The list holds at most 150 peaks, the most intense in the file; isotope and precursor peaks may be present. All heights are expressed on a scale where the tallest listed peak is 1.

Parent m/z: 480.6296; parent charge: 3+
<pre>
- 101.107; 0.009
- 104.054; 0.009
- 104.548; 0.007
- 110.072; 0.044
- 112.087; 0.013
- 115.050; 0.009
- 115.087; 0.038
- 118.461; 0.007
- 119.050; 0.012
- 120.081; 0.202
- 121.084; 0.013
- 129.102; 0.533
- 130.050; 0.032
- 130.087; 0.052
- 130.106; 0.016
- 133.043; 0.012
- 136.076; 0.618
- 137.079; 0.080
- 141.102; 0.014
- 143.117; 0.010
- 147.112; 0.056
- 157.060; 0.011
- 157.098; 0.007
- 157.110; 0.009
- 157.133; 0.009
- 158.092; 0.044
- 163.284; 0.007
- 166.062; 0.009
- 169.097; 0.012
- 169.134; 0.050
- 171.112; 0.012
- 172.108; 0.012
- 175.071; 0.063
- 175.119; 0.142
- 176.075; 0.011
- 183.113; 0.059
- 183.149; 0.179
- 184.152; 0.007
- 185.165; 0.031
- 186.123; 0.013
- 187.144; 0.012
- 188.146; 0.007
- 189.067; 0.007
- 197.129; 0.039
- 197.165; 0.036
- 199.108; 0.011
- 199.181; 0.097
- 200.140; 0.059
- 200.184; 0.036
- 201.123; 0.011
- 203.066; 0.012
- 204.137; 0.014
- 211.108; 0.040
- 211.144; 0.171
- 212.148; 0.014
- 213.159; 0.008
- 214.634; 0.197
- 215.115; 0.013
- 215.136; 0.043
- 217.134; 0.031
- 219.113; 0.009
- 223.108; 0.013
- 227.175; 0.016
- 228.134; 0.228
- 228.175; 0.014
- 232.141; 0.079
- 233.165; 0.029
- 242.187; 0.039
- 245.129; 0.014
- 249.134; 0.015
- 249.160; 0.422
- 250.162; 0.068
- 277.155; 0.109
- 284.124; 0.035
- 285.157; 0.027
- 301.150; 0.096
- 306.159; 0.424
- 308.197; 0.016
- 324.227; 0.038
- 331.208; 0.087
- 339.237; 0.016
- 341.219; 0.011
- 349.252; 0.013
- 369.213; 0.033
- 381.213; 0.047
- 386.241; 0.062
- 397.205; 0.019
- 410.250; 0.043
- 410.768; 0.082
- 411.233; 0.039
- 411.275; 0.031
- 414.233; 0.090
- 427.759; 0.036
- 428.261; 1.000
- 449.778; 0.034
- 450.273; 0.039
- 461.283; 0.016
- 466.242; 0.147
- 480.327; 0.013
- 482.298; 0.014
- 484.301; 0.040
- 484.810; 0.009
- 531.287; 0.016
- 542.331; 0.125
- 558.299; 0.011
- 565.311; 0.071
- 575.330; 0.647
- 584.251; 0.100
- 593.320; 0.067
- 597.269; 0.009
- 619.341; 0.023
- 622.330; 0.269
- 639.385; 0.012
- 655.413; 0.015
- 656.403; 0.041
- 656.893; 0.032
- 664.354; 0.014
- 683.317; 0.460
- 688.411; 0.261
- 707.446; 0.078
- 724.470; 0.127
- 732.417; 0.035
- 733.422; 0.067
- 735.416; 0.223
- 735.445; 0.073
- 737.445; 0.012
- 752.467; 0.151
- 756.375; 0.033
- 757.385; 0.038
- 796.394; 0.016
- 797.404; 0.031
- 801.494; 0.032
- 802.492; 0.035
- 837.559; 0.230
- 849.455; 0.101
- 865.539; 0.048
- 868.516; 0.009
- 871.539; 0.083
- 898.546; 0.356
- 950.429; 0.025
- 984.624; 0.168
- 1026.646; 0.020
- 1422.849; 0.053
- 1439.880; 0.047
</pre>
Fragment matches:
- y4, 428.261
- y5, 575.330
- y8, 898.546
- y6, 688.411
- a8, 837.559
- imm F, 120.081
- y4 2+, 214.634
- b7, 752.467
- y1, 175.119
- a7, 724.470
- b5, 542.331
- b3, 301.150
- b4, 414.233
- y3, 331.208
- y2, 232.141
- b7-NH3, 735.445
- a4, 386.241
- b8, 865.539
- precursor, 1439.880
- y1-NH3, 158.092
- y4 2+ isotope, 215.136
- y4-H2O, 410.250
- y4-NH3, 411.233
- int(PLI), 324.227
- b3-NH3, 284.124
- y8 2+, 449.778
- y7, 801.494
- y9, 1026.646
- b4-NH3, 397.205
- int(IKP), 339.237
- y2-NH3, 215.115
- b2, 186.123
- imm R-NH3, 112.087
- imm F isotope, 121.084
- b2-NH3, 169.097
- b6, 639.385
- b4-NH3 2+, 199.108
- y5-NH3, 558.299
- y1-H2O, 157.110
- a1, 101.107
Putative IDs:
- KGDIKPLIFPVGR, probability 99%
Mods: none
Theoretical neutral mass: 1438.8660 Da
Precursor error: +0.7 ppm
Explained intensity: 40%
Bonds covered: 11 of 12
Protein: peptidylprolyl isomerase (NEMVEDRAFT_v1g129106, A7SRS8)

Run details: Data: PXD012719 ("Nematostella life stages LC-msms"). Derived from Nematostella vectensis. The digest was prepared with trypsin. Note that the instrument was Q Exactive. Note that fragments of known charge are reported as if singly charged.